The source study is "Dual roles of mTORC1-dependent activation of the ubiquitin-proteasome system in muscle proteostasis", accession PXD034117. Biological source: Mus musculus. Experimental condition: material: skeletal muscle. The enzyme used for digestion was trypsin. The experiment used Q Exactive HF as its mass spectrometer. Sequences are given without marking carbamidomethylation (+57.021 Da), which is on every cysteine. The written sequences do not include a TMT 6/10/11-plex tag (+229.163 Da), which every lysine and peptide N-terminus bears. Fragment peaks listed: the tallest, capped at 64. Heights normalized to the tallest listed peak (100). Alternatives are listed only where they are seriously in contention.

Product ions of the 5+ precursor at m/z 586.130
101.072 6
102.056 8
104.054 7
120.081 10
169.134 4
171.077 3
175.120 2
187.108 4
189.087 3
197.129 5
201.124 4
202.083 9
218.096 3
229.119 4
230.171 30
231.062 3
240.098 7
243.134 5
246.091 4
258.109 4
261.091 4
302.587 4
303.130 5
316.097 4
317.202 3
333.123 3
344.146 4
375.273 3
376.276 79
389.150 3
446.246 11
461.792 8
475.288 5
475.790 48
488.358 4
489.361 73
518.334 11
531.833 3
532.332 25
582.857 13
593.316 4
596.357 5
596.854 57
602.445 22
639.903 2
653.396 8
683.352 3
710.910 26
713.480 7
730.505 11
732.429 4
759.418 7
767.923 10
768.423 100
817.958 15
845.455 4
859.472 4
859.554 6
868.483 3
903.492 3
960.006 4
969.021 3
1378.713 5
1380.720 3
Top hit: SEFKLELDDVTSNMEQIIK, confident, 99%
PTMs: only the fixed ones; Formula: C121[13C]12H219N26[15N]3O41S; Theoretical neutral mass: 2925.5978 Da; Share of listed intensity explained: 86%; Bond coverage: 17 of 18; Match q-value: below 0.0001; Order not shown by the fragments: S12-N13
Annotated peaks:
376.276 y1
489.361 y2
602.445 y3
730.505 y4
859.554 y5
317.202 b1
446.246 b2
593.316 b3
475.790 b4(2+)
532.332 b5(2+)
596.854 b6(2+)
653.396 b7(2+)
710.910 b8(2+)
768.423 b9(2+)
817.958 b10(2+)
868.483 b11(2+)
969.021 b13(2+)
713.480 y4-17
759.418 b9-18(2+)
859.472 b11-18(2+)
903.492 b12-17(2+)
960.006 b13-18(2+)
171.077 int. TS-18
189.087 int. TS
201.124 int. VT
202.083 int. SN
218.096 int. NM-28
229.119 int. LD
231.062 int. DD
240.098 int. EQ-18
243.134 int. LE
246.091 int. NM
258.109 int. EQ
261.091 int. ME
303.130 int. TSN
333.123 int. SNM
344.146 int. LDD
389.150 int. MEQ
101.072 Imm-Q
102.056 Imm-E
104.054 Imm-M
120.081 Imm-F
230.171 whole tag